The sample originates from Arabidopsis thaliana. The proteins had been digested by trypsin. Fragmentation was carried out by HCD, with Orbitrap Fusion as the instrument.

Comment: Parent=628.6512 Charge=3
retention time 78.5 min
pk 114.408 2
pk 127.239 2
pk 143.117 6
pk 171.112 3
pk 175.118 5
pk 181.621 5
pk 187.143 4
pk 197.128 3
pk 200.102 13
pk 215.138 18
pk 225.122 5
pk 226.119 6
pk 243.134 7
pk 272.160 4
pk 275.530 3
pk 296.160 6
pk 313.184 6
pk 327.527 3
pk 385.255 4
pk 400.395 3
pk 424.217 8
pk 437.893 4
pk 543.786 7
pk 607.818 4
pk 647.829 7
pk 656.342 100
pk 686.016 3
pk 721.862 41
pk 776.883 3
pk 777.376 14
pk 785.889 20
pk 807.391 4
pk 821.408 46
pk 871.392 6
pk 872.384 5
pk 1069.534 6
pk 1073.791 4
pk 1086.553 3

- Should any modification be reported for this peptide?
  No, none.

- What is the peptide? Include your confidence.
  ELAQMPQWTEERPLR
Posterior probability: 99%

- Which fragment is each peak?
  - 175.118: y1
- 385.255: y3
- 1086.553: y8
- 543.786: y8^2
- 607.818: y9^2
- 656.342: y10^2
- 721.862: y11^2
- 785.889: y12^2
- 821.408: y13^2
- 243.134: b2
- 1069.534: y8-NH3
- 647.829: y10-NH3^2
- 776.883: y12-H2O^2
- 777.376: y12-NH3^2
- 225.122: b2-H2O
- 296.160: b3-H2O
- 424.217: b4-H2O
- 215.138: a2
- 200.102: AQ internal
- 226.119: PQ internal
- 313.184: LAQ internal

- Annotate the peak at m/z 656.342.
  m/z: 656.342 | Ion: y10^2 | Description: the last 10 residues (PQWTEERPLR), charge 2+

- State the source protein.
  ATP phosphoribosyltransferase 2, chloroplastic (HISN1B, Q8GSJ1), residues 194 to 208 (shared; other genes: 3).

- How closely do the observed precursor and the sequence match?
  The theoretical value, m/z 628.6526, yields a relative error of -2.2 ppm.

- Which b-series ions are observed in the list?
  b2.